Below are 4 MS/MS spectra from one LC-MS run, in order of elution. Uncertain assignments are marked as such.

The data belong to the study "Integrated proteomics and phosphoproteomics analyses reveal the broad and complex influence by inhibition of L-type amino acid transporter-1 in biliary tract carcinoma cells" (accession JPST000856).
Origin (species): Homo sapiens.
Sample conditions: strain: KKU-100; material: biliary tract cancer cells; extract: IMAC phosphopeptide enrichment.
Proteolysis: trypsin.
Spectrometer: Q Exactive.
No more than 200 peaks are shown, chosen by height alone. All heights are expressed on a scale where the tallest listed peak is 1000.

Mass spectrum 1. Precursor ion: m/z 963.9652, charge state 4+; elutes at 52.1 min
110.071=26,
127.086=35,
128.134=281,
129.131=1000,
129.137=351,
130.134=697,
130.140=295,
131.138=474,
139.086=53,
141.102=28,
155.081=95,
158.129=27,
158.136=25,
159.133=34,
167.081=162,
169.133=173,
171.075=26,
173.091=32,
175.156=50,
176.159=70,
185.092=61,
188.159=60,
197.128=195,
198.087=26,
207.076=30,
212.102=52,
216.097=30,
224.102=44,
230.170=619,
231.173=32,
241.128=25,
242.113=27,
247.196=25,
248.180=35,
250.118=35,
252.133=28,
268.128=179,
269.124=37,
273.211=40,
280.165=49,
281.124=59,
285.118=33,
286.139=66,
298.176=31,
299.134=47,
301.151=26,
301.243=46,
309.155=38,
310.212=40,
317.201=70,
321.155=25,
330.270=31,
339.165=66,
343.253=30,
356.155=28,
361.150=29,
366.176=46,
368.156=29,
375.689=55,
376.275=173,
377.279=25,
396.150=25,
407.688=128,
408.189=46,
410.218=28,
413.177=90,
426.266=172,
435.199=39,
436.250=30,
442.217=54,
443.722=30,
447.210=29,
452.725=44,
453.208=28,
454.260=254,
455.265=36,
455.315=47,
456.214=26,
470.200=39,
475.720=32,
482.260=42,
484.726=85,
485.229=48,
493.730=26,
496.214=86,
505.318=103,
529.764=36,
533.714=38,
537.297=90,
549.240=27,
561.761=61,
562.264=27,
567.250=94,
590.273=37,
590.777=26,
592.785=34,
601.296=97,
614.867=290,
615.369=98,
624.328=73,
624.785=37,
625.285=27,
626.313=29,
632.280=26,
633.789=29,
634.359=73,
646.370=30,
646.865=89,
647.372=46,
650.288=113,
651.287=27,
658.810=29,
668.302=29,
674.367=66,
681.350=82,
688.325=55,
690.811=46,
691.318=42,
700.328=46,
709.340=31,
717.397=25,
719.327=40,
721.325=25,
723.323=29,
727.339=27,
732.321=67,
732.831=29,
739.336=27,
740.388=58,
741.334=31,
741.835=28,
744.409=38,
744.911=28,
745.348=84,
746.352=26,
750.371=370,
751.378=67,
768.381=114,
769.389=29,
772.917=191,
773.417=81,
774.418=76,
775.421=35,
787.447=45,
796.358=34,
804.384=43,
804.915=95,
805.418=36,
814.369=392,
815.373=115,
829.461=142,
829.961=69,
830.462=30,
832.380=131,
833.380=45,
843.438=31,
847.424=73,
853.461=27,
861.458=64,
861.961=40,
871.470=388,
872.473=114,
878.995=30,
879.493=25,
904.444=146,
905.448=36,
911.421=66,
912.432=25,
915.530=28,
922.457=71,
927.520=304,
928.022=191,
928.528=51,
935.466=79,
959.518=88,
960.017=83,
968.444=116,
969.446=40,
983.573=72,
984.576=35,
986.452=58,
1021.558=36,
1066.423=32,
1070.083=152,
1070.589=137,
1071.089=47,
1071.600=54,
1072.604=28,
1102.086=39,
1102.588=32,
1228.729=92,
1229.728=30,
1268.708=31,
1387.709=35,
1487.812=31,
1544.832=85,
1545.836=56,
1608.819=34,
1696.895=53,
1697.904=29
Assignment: (tmt)-SHM(ox)SGS(ph)PGPGGSNTAPSTPVIGGSDK(tmt)PGM(ox)EEK(tmt)
ID confidence: 99%
Mods: a TMT 6/10/11-plex tag on the N-terminus, oxidation on M3, phosphorylation on S6, a TMT 6/10/11-plex tag on K26, oxidation on M29 and a TMT 6/10/11-plex tag on K32
Protein's organism: Homo sapiens
Order taken from the database: S6-G8, P9-A15, P16-T18, P19-V20, G22-D25, P27-M29
Annotated peaks:
376.275 → y1
505.318 → y2
634.359 → y3
935.466 → y6
646.865 → y7 2+
1608.819 → y11
804.915 → y11 2+
861.458 → y12 2+
959.518 → y14 2+
1102.086 → y17 2+
317.201 → b1
454.260 → b2
601.296 → b3
301.151 → b3 2+
688.325 → b4
745.348 → b5
1066.423 → b8
533.714 → b8 2+
717.397 → y4-CH4SO
774.418 → y5-CH4SO
871.470 → y6-CH4SO
1228.729 → y7-CH4SO
614.867 → y7-CH4SO 2+
1487.812 → y10-CH4SO
1544.832 → y11-CH4SO
772.917 → y11-CH4SO 2+
829.461 → y12-CH4SO 2+
927.520 → y14-CH4SO 2+
1070.083 → y17-CH4SO 2+
436.250 → b2-H2O
537.297 → b3-CH4SO
624.328 → b4-CH4SO
681.350 → b5-CH4SO
727.339 → b5-H2O
814.369 → b6-H3PO4
407.688 → b6-H3PO4 2+
911.421 → b7-H3PO4
456.214 → b7-H3PO4 2+
968.444 → b8-H3PO4
484.726 → b8-H3PO4 2+
561.761 → b10-H3PO4 2+
590.273 → b11-H3PO4 2+
633.789 → b12-H3PO4 2+
690.811 → b13-H3PO4 2+
741.334 → b14-H3PO4 2+
426.266 → a2
212.102 → internal GPG
252.133 → internal PGP
268.128 → internal PST-H2O
269.124 → internal GPGG
280.165 → internal TPV-H2O
286.139 → internal PST
298.176 → internal TPV
299.134 → internal PGGS
309.155 → internal PGPG
310.212 → internal PVI
366.176 → internal PGPGG
413.177 → internal PGGSN
453.208 → internal PGPGGS
482.260 → internal PSTPV
110.071 → Imm-H
230.170 → whole tag
128.134 → reporter
129.131 → reporter
129.137 → reporter
130.134 → reporter
130.140 → reporter
131.138 → reporter
231.173 → whole tag iso1
377.279 → y1 iso1
408.189 → b6-H3PO4 2+ iso1
455.265 → b2 iso1
485.229 → b8-H3PO4 2+ iso1
562.264 → b10-H3PO4 2+ iso1
590.777 → b11-H3PO4 2+ iso1
615.369 → y7-CH4SO 2+ iso1
647.372 → y7 2+ iso1
691.318 → b13-H3PO4 2+ iso1
741.835 → b14-H3PO4 2+ iso1
746.352 → b5 iso1
773.417 → y11-CH4SO 2+ iso1
775.421 → y5-CH4SO iso1
805.418 → y11 2+ iso1
815.373 → b6-H3PO4 iso1
829.961 → y12-CH4SO 2+ iso1
830.462 → y12-CH4SO 2+ iso2
861.961 → y12 2+ iso1
872.473 → y6-CH4SO iso1
912.432 → b7-H3PO4 iso1
928.022 → y14-CH4SO 2+ iso1
928.528 → y14-CH4SO 2+ iso2
960.017 → y14 2+ iso1
969.446 → b8-H3PO4 iso1
1070.589 → y17-CH4SO 2+ iso1
1071.089 → y17-CH4SO 2+ iso2
1071.600 → y17-CH4SO 2+ iso3
1102.588 → y17 2+ iso1
1229.728 → y7-CH4SO iso1
1545.836 → y11-CH4SO iso1

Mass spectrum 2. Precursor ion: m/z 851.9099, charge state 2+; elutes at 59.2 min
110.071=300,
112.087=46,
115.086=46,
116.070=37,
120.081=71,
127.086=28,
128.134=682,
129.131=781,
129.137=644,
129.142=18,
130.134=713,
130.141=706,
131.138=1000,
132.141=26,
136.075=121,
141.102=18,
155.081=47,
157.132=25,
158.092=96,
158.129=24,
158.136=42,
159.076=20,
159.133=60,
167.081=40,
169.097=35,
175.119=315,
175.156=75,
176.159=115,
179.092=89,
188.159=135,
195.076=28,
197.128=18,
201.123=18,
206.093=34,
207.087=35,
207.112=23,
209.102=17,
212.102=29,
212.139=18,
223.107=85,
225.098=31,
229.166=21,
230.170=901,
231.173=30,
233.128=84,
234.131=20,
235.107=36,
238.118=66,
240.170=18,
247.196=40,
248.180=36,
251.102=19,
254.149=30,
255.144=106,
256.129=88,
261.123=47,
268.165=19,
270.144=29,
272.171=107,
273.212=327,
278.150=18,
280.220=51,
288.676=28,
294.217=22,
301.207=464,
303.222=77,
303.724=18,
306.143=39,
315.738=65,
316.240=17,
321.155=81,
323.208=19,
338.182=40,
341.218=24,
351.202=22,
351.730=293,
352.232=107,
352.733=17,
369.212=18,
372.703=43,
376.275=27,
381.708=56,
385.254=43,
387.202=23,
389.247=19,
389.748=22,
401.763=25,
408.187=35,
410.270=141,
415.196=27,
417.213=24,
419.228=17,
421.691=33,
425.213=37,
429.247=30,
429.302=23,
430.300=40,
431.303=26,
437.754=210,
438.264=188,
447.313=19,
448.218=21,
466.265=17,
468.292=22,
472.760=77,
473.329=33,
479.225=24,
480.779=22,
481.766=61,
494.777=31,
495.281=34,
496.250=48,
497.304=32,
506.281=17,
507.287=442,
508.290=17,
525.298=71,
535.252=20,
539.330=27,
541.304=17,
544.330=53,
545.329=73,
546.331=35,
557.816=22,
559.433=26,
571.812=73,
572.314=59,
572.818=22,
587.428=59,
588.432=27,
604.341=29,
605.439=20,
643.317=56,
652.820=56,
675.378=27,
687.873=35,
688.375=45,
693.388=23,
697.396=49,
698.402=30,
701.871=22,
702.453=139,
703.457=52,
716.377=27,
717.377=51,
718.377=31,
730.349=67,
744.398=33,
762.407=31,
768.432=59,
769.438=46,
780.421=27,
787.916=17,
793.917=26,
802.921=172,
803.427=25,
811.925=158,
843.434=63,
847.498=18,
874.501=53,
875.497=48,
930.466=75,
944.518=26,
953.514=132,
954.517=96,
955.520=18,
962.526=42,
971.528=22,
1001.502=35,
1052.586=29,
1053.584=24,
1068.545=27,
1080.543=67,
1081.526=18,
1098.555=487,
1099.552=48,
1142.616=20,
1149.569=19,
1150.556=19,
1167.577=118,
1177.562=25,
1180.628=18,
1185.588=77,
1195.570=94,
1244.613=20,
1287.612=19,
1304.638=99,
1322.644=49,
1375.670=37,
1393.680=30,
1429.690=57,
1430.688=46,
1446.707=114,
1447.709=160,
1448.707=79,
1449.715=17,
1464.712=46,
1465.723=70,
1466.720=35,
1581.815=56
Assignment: (tmt)-AHS(ph)PASLSFASYR
ID confidence: 99%
Mods: a TMT 6/10/11-plex tag on the N-terminus and phosphorylation on S3
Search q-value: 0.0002
Protein's organism: Homo sapiens
Order taken from the database: none
Annotated peaks:
175.119 → y1
338.182 → y2
425.213 → y3
496.250 → y4
643.317 → y5
730.349 → y6
843.434 → y7
930.466 → y8
1001.502 → y9
1098.555 → y10
301.207 → b1
438.264 → b2
158.092 → y1-NH3
321.155 → y2-NH3
408.187 → y3-NH3
479.225 → y4-NH3
1080.543 → y10-H2O
1081.526 → y10-NH3
1167.577 → y11-H3PO4
1304.638 → y12-H3PO4
652.820 → y12-H3PO4 2+
507.287 → b3-H3PO4
604.341 → b4-H3PO4
675.378 → b5-H3PO4
762.407 → b6-H3PO4
381.708 → b6-H3PO4 2+
421.691 → b6-H2O 2+
962.526 → b8-H3PO4
481.766 → b8-H3PO4 2+
1180.628 → b10-H3PO4
273.212 → a1
410.270 → a2
802.921 → prec-H3PO4 2+
141.102 → internal PA-CO
159.076 → internal AS
169.097 → internal PA
201.123 → internal SL
207.112 → internal SF-CO
223.107 → internal SY-CO
235.107 → internal SF
238.118 → internal PAS-H2O
251.102 → internal SY
256.129 → internal PAS
306.143 → internal SFA
369.212 → internal PASL
419.228 → internal LSFA
110.071 → Imm-H
112.087 → Imm-R-NH3
120.081 → Imm-F
136.075 → Imm-Y
230.170 → whole tag
128.134 → reporter
129.131 → reporter
129.137 → reporter
129.142 → reporter
130.134 → reporter
130.141 → reporter
131.138 → reporter
132.141 → reporter iso1
231.173 → whole tag iso1
508.290 → b3-H3PO4 iso1
803.427 → prec-H3PO4 2+ iso1
1099.552 → y10 iso1

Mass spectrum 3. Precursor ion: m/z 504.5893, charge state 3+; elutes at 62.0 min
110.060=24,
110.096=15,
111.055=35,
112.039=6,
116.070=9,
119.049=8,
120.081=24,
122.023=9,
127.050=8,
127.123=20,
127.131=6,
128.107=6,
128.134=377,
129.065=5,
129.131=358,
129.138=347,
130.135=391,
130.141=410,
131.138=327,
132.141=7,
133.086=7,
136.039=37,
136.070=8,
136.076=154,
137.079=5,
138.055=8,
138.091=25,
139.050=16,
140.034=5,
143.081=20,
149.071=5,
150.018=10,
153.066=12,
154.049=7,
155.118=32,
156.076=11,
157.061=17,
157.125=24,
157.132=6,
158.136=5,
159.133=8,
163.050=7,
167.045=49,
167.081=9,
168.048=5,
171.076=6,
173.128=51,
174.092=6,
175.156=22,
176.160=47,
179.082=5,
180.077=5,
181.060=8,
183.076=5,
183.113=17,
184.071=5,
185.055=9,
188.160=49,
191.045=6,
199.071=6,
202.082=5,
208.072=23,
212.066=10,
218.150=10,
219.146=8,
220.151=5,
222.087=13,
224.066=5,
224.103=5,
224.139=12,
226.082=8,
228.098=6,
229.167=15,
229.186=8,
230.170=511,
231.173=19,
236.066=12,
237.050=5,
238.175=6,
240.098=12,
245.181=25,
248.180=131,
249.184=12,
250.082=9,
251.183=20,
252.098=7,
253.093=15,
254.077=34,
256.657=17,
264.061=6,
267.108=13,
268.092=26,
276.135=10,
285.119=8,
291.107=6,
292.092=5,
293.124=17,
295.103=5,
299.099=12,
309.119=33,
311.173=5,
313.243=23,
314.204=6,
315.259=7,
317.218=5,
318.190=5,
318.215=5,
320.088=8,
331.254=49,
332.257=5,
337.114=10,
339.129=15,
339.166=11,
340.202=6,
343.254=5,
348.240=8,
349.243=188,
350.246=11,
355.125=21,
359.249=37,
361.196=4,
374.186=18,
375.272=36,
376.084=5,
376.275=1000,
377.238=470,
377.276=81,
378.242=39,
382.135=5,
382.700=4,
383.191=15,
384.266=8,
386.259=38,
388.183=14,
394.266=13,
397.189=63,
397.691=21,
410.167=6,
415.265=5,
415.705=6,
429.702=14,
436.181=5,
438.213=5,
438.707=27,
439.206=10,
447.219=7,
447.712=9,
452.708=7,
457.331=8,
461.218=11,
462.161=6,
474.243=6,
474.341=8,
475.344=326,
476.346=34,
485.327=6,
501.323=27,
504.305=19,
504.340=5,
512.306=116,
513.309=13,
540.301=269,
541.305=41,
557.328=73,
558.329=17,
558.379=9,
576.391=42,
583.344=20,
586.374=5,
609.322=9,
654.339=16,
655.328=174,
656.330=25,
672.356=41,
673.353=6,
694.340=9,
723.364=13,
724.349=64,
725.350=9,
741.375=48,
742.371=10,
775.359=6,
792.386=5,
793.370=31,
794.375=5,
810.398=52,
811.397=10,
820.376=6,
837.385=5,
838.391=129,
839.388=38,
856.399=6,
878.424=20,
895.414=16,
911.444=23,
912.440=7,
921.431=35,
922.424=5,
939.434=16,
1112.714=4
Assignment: (tmt)-FYDS(ph)NTVK(tmt)
ID confidence: 99%
Mods: a TMT 6/10/11-plex tag on the N-terminus, phosphorylation on S4 and a TMT 6/10/11-plex tag on K8
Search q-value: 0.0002
Protein's organism: Homo sapiens
Order taken from the database: S4-N5
Annotated peaks:
376.275 → y1
475.344 → y2
238.175 → y2 2+
576.391 → y3
377.238 → b1
540.301 → b2
655.328 → b3
359.249 → y1-NH3
457.331 → y2-H2O
558.379 → y3-H2O
724.349 → b4-H3PO4
838.391 → b5-H3PO4
939.434 → b6-H3PO4
349.243 → a1
512.306 → a2
120.081 → Imm-F
136.076 → Imm-Y
230.170 → whole tag
127.123 → reporter
127.131 → reporter
128.134 → reporter
129.131 → reporter
129.138 → reporter
130.135 → reporter
130.141 → reporter
131.138 → reporter
132.141 → reporter iso1
137.079 → Imm-Y iso1
231.173 → whole tag iso1
350.246 → a1 iso1
377.276 → y1 iso1
378.242 → b1 iso1
476.346 → y2 iso1
513.309 → a2 iso1
541.305 → b2 iso1
656.330 → b3 iso1
725.350 → b4-H3PO4 iso1
839.388 → b5-H3PO4 iso1

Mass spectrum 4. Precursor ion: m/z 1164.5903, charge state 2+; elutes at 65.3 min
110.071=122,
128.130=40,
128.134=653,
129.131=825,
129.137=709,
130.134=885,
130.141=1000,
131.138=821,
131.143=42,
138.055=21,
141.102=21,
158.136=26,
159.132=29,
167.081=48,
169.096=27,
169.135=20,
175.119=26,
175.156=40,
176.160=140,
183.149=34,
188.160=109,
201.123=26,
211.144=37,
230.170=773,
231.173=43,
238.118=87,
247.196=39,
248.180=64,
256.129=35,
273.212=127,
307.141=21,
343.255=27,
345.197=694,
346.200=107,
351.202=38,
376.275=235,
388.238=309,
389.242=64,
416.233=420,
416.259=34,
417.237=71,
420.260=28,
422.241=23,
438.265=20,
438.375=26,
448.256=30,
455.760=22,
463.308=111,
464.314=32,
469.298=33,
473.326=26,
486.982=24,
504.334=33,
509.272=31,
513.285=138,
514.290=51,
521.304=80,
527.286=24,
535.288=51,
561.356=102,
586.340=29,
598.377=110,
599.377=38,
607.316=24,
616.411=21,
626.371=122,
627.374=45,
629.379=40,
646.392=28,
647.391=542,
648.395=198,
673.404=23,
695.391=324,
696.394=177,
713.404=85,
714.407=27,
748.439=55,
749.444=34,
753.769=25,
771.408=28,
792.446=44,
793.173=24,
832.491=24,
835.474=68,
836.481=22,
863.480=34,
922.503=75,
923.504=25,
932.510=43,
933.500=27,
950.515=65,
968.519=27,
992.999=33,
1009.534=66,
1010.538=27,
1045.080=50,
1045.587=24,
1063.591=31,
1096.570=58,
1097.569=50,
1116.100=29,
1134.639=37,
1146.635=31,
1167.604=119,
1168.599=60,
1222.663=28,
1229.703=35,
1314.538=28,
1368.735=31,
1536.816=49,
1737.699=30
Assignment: (tmt)-DAPIS(ph)PASIASSSSTPSSK(tmt)
ID confidence: 60%
Next best: (tmt)-DAPISPAS(ph)IASSSSTPSSK(tmt) (40%)
The peaks do not settle the modification site.
Protein's organism: Homo sapiens
Annotated peaks under the best match:
376.275 → y1
463.308 → y2
647.391 → y4
748.439 → y5
835.474 → y6
922.503 → y7
1009.534 → y8
1096.570 → y9
1167.604 → y10
345.197 → b1
416.233 → b2
513.285 → b3
626.371 → b4
629.379 → y4-H2O
695.391 → b5-H3PO4
792.446 → b6-H3PO4
863.480 → b7-H3PO4
950.515 → b8-H3PO4
1063.591 → b9-H3PO4
1134.639 → b10-H3PO4
388.238 → a2
598.377 → a4
141.102 → internal AP-CO
169.096 → internal AP
183.149 → internal PI-CO
201.123 → internal SI
211.144 → internal PI
238.118 → internal PAS-H2O
256.129 → internal PAS
230.170 → whole tag
128.130 → reporter
128.134 → reporter
129.131 → reporter
129.137 → reporter
130.134 → reporter
130.141 → reporter
131.138 → reporter
131.143 → reporter
231.173 → whole tag iso1
346.200 → b1 iso1
389.242 → a2 iso1
417.237 → b2 iso1
464.314 → y2 iso1
514.290 → b3 iso1
599.377 → a4 iso1
627.374 → b4 iso1
648.395 → y4 iso1
696.394 → b5-H3PO4 iso1
749.444 → y5 iso1
836.481 → y6 iso1
923.504 → y7 iso1
1010.538 → y8 iso1
1097.569 → y9 iso1
1168.599 → y10 iso1